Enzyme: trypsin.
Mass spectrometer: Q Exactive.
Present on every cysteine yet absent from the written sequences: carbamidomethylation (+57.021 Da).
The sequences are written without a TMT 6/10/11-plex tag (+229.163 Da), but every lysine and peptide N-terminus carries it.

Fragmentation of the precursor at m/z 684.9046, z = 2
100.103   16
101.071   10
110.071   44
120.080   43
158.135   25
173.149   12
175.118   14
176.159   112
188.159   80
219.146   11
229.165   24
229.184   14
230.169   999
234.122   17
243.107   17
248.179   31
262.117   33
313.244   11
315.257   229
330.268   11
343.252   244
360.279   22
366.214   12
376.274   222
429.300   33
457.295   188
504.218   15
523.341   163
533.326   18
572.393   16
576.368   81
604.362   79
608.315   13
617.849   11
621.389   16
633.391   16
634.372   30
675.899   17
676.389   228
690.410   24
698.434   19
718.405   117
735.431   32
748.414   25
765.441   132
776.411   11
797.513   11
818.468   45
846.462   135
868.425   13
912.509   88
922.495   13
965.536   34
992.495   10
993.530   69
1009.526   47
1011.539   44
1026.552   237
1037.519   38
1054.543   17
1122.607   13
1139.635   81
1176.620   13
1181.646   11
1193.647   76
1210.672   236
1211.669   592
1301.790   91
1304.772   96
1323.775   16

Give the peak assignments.
| m/z | ion |
|---|---|
| 101.071 | immonium Q |
| 120.080 | immonium F |
| 230.169 | intact tag |
| 234.122 | internal NF-CO |
| 243.107 | internal NQ |
| 262.117 | internal NF |
| 315.257 | a1+ |
| 343.252 | b1+ |
| 376.274 | y1+ |
| 429.300 | a2+ |
| 457.295 | b2+ |
| 504.218 | internal NFNQ |
| 523.341 | y2+ |
| 576.368 | a3+ |
| 604.362 | b3+ |
| 633.391 | y3-H2O+ |
| 634.372 | y3-NH3+ |
| 675.899 | prec-H2O++ |
| 676.389 | prec-NH3++ |
| 690.410 | a4+ |
| 718.405 | b4+ |
| 748.414 | y4-NH3+ |
| 765.441 | y4+ |
| 818.468 | a5+ |
| 846.462 | b5+ |
| 912.509 | y5+ |
| 965.536 | a6+ |
| 993.530 | b6+ |
| 1009.526 | y6-NH3+ |
| 1026.552 | y6+ |

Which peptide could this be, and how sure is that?
1. INFNQFK - 99%

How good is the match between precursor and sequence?
Theory gives m/z 684.9056; the error is then -1.5 ppm.

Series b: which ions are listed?
b1, b2, b3, b4, b5 and b6.

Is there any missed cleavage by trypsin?
Count: 0.

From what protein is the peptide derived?
Tubulin polymerization-promoting protein family member 3 (NEMVEDRAFT_v1g235494, A7SHU5), residues 68 to 74.